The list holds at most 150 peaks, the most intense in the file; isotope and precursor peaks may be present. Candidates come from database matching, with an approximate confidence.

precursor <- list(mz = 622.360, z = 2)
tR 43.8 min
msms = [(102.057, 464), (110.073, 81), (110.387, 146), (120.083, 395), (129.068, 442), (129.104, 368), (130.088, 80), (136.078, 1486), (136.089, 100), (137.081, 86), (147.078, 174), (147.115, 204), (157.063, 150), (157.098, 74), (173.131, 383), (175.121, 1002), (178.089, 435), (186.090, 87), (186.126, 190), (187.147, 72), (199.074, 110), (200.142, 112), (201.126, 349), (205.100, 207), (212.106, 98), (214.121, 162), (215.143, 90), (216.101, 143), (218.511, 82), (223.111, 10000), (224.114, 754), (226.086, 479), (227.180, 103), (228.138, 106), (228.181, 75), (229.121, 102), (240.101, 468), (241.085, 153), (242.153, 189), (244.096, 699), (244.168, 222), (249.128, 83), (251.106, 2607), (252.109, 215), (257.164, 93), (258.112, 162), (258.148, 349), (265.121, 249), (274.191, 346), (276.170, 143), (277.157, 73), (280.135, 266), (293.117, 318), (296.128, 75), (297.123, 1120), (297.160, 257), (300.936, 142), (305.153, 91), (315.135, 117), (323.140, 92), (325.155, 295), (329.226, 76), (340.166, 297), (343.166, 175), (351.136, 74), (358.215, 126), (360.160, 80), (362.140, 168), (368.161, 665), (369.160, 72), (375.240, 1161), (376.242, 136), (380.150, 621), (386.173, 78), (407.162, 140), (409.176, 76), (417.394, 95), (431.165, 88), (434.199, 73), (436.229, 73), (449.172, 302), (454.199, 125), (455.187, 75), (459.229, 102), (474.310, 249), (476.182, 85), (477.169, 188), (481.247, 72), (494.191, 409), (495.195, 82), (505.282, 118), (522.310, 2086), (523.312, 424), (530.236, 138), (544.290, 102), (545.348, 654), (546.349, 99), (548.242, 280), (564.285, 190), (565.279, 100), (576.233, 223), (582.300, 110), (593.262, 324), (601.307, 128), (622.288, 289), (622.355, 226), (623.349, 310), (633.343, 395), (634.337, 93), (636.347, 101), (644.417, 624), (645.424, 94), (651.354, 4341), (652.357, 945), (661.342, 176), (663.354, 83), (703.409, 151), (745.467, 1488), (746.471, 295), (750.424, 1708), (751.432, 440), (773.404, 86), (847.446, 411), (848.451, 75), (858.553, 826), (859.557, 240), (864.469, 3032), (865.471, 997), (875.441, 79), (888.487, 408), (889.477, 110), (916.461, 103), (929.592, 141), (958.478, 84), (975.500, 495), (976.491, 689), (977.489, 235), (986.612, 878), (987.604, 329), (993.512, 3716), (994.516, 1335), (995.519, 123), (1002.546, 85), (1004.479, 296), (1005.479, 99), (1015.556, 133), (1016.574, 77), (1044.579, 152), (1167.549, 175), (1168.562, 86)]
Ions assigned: [(175.12, "y1 +R"), (276.17, "y2 +T"), (375.24, "y3 +V"), (474.31, "y4 +V"), (545.35, "y5 +A"), (644.42, "y6 +V"), (745.47, "y7 +T"), (858.55, "y8 +L"), (929.59, "y9 +A"), (986.61, "y10 +G"), (258.11, "b2 +EQ"), (315.14, "b3 +G"), (386.17, "b4 +A"), (358.22, "y3-NH3"), (240.10, "b2-H2O"), (241.09, "b2-NH3"), (297.12, "b3-H2O"), (368.16, "b4-H2O"), (481.25, "b5-H2O"), (582.30, "b6-H2O"), (102.06, "a1"), (369.16, "b4-H2O isotope"), (376.24, "y3 isotope"), (546.35, "y5 isotope"), (645.42, "y6 isotope"), (746.47, "y7 isotope"), (859.56, "y8 isotope")]
Candidate: EQGALTVAVVTR
Match probability: 99%
Also possible: none
Explained intensity: 18%
Bond coverage: 10 of 11
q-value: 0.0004
Order not fixed by the main ion series: E1-Q2

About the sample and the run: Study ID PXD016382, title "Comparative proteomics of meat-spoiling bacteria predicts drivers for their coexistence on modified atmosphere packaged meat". Recorded for this sample: material: bacterial cells; medium: meat simulation medium; time: exponential growth phase. Protease used: trypsin. Instrument: Q Exactive HF-X (fragmentation by HCD).